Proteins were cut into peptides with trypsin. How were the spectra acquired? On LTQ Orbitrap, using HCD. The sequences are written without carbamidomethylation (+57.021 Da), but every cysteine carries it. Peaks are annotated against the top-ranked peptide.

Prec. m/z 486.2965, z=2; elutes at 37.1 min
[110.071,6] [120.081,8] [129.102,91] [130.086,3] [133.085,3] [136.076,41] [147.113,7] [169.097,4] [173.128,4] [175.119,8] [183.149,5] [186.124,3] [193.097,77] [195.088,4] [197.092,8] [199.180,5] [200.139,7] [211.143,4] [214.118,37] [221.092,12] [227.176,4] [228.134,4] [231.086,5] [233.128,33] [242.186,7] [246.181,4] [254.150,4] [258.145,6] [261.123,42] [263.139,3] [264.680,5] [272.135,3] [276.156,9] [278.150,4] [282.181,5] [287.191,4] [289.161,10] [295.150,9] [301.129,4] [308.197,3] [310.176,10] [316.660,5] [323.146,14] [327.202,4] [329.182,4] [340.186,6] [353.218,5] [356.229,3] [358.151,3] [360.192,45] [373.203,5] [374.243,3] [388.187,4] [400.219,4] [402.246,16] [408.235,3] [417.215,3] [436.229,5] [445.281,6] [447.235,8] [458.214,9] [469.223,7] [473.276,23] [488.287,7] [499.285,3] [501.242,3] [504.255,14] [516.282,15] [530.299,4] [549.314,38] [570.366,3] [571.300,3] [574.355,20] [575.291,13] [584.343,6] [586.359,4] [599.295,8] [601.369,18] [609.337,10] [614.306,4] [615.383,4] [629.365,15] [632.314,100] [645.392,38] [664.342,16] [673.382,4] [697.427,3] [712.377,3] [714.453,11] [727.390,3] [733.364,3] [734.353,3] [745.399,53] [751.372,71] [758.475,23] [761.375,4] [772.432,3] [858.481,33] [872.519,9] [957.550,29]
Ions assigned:
m/z 147.113: y(1)
m/z 246.181: y(2)
m/z 374.243: y(3)
m/z 574.355: y(5)
m/z 645.392: y(6)
m/z 758.475: y(7)
m/z 872.519: y(8)
m/z 214.118: b(2)
m/z 327.202: b(3)
m/z 129.102: y(1)-H2O
m/z 130.086: y(1)-NH3
m/z 356.229: y(3)-H2O
m/z 197.092: b(2)-NH3
m/z 310.176: b(3)-NH3
m/z 186.124: a(2)
Top candidate: VNIASIQVK - 90%
PTMs: none | Elemental formula: C43H78N12O13 | Calculated mass: 970.5811 Da | Precursor neutral mass: 970.578 Da | Order not fixed by the main ion series: S5-I6
Probable co-eluting peptide: IKPYVLLGAGHYK (3+, m/z 486.95): b(2) 242.186, y(3) 447.235, y(4) 504.255, y(5) 575.291, b(5) 601.369, y(6) 632.314, b(6) 714.453, y(7) 745.399, y(8) 858.481, y(9) 957.550